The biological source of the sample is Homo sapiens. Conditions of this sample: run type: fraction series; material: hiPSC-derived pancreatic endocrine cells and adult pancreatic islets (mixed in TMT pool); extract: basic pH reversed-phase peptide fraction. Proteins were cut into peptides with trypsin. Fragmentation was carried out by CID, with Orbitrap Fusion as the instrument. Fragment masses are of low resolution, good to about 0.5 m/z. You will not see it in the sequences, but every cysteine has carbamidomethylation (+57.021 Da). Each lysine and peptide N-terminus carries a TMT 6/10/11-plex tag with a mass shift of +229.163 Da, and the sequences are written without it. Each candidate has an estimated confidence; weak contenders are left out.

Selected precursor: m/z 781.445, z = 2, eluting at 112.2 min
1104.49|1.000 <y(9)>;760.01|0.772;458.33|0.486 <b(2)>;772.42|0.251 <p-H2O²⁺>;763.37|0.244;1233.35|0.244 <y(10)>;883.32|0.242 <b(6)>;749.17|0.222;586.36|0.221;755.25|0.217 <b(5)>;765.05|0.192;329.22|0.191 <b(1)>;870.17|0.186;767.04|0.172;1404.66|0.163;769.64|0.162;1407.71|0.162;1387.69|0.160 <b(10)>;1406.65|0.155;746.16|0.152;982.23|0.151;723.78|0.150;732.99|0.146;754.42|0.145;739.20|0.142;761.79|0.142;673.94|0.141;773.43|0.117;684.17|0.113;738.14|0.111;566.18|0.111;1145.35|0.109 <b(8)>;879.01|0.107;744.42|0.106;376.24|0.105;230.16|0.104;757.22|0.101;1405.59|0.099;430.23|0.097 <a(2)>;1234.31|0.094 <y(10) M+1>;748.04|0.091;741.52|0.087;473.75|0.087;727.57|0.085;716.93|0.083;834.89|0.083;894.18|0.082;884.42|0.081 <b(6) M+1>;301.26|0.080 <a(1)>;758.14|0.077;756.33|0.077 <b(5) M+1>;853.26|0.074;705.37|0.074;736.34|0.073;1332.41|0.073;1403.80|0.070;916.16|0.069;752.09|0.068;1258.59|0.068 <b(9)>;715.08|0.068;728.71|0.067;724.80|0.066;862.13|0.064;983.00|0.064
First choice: VEPSIQVYLER
Certainty: 0.99
Mods: only the fixed ones
Chemical formula: C68[13C]4H117N16[15N]O21
Calculated monoisotopic mass: 1560.8714 Da
Matched intensity: 35%
Protein match: Zinc finger protein 292 (ZNF292, O60281)
Position in protein: 306-316
Residues whose order the peaks leave open: P3-I5, V7-Y8